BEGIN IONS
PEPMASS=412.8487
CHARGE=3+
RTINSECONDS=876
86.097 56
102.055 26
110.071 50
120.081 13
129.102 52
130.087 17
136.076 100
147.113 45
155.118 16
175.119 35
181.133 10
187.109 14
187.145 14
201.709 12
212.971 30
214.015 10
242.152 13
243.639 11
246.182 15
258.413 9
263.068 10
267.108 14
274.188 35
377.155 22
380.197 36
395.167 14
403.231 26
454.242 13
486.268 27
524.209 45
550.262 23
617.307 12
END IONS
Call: HEQEYM[Oxidation]EVR [confident]
Molecular formula: C51H77N15O19S | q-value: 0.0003 | Protein match: RNP24 (TMED2, C3V9V7) | Position in protein: 146-154 | Protein's organism: Bos taurus | Observed mass: 1235.524 Da
Fragment matches:
| m/z | ion |
|---|---|
| 175.119 | y1 |
| 274.188 | y2 |
| 403.231 | y3 |
| 550.262 | y4 |
| 267.108 | b2 |
| 395.167 | b3 |
| 524.209 | b4 |
| 486.268 | y4-CH4SO |
| 377.155 | b3-H2O |
| 102.055 | imm E |
| 110.071 | imm H |
| 136.076 | imm Y |

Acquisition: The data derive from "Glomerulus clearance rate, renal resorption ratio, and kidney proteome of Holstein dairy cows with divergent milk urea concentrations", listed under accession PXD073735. Taxonomy: Bos taurus. Sample conditions: strain: German Holstein; material: kidney cortex and medulla; medium: total mixed ration, 15% crude protein. Peptides were generated by digestion with trypsin. The mass spectrometer used for acquisition was Q Exactive HF.